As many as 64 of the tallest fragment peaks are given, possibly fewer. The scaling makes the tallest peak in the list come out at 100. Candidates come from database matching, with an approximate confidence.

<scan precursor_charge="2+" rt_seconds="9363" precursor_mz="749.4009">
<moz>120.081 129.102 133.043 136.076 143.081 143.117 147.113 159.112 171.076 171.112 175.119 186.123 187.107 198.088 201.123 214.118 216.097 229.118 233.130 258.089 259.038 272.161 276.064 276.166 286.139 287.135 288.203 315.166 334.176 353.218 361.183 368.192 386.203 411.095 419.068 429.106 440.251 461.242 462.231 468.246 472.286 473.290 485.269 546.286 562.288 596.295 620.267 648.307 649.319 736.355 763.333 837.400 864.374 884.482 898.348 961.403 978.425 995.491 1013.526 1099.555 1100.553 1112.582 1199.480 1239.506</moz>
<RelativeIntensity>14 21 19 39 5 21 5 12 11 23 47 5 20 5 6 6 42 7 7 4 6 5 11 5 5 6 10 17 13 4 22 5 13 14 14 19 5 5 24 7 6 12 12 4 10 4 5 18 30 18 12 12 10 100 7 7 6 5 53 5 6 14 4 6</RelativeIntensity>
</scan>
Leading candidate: VATNVEPLQEEIR (prob. 99%)
Elemental formula: C64H108N18O23 | Theoretical neutral mass: 1496.7835 Da | Explained intensity: 38% | Cleavages seen: 8 of 12 | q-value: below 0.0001 | Observed mass: 1496.787 Da
Peak assignments:
mz,ion
175.119,y1
288.203,y2
546.286,y4
884.482,y7
1013.526,y8
1112.582,y9
171.112,b2
272.161,b3
386.203,b4
485.269,b5
368.192,b4-H2O
468.246,b5-NH3
143.117,a2
287.135,int(ATN)
315.166,int(TNV)

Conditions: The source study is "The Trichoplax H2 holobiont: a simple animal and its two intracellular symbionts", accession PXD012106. The origin of the sample is Trichoplax sp. H2. Sample conditions: material: whole animals. The sample was digested using trypsin. Which instrument and fragmentation? Q Exactive and HCD.